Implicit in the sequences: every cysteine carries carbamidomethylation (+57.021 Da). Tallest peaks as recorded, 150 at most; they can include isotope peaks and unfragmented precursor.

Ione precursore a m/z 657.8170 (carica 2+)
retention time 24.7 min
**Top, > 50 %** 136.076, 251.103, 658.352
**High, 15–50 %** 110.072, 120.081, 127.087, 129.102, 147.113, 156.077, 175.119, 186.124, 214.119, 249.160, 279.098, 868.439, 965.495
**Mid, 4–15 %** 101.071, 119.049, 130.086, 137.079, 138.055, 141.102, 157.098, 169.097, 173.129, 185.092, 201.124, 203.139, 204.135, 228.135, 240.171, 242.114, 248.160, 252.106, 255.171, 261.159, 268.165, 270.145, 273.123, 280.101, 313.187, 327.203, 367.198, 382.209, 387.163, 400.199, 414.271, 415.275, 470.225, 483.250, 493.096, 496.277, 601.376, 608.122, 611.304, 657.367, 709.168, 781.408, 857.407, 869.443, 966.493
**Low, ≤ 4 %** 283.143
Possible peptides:
1. DYAPSGIDTFTK (0.99)
Formula: C59H87N13O21
Cleavages seen: 8 of 11
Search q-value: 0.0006
Protein: Ceruloplasmin (CP, F6PQ46)
Location: 383-394
Precursor neutral mass: 1313.619 Da
Assigned peaks: 147.113 = y1+, 248.160 = y2+, 496.277 = y4+, 611.304 = y5+, 781.408 = y7+, 868.439 = y8+, 965.495 = y9+, 483.250 = y9++, 279.098 = b2+, 129.102 = y1-H2O+, 130.086 = y1-NH3+, 251.103 = a2+, 141.102 = AP-CO internal, 157.098 = PS-CO internal, 169.097 = AP internal, 185.092 = PS internal, 242.114 = PSG internal, 470.225 = PSGID internal, 120.081 = imm. F, 136.076 = imm. Y, 137.079 = imm. Y isotope, 252.106 = a2+ isotope, 280.101 = b2+ isotope, 869.443 = y8+ isotope, 966.493 = y9+ isotope

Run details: The sample was obtained from Equus caballus. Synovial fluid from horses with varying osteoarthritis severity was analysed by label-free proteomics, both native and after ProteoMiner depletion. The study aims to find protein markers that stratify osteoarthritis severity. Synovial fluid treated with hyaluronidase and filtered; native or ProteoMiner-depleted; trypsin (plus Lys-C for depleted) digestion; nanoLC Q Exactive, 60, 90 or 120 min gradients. Experimental condition: material: synovial fluid; extract: ProteoMiner depleted. The enzyme used for digestion was trypsin. The instrument used was Q Exactive.